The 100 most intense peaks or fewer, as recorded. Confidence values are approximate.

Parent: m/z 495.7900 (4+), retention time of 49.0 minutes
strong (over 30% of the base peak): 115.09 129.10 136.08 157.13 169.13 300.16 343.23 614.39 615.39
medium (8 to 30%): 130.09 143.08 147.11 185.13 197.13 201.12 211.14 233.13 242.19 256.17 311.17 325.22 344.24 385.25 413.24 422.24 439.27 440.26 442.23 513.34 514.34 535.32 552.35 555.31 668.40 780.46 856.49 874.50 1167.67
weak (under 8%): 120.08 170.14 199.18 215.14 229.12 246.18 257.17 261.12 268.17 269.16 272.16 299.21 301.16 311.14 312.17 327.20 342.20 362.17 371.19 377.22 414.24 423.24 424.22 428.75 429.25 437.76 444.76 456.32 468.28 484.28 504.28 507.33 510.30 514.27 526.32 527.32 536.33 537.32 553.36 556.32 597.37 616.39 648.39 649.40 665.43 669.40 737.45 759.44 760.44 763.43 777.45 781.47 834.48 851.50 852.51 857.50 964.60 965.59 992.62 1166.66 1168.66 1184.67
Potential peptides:
* AALADILKPVNPYTGLPVK, probability 90%
Explained intensity: 83% | Cleavages seen: 16 of 18 | Measured neutral mass: 1979.131 Da
Ions assigned:
a2	115.09
y1-18	129.10
y1-17	130.09
immonium Y	136.08
b2	143.08
y1	147.11
internal AL-28	157.13
internal PV-28	169.13
internal PV-28 iso1	170.14
internal AL	185.13
internal PV	197.13
internal DI-28	201.12
internal LP	211.14
internal DI	229.12
internal PY-28	233.13
internal LK	242.19
y2	246.18
b3	256.17
b3 iso1	257.17
internal PY	261.12
internal GLP	268.17
internal TGL	272.16
a4	299.21
internal LAD	300.16
internal LAD iso1	301.16
internal PVN	311.17
internal PVN iso1	312.17
y3-18	325.22
b4	327.20
internal DIL	342.20
y3	343.23
y3 iso1	344.24
internal PYT	362.17
internal ALAD	371.19
internal LADI	413.24
internal LADI iso1	414.24
b5-18	424.22
y8-18^2	428.75
y8-18^2 iso1	429.25
y8^2	437.76
internal KPVN	439.27
b5	442.23
y4	456.32
y5	513.34
y5 iso1	514.34
a6	527.32
b6	555.31
b6 iso1	556.32
y6	614.39
y6 iso1	615.39
y6 iso2	616.39
b7	668.40
b7 iso1	669.40
y7-18	759.44
y7	777.45
y8-18	856.49
y8-18 iso1	857.50
y8	874.50
b10	992.62
y11-18	1166.66
y11-18 iso1	1167.67
y11-18 iso2	1168.66
y11	1184.67

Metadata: Organism(s): Homo sapiens. Peptides were produced with trypsin as the protease. Fragment ions were generated by HCD.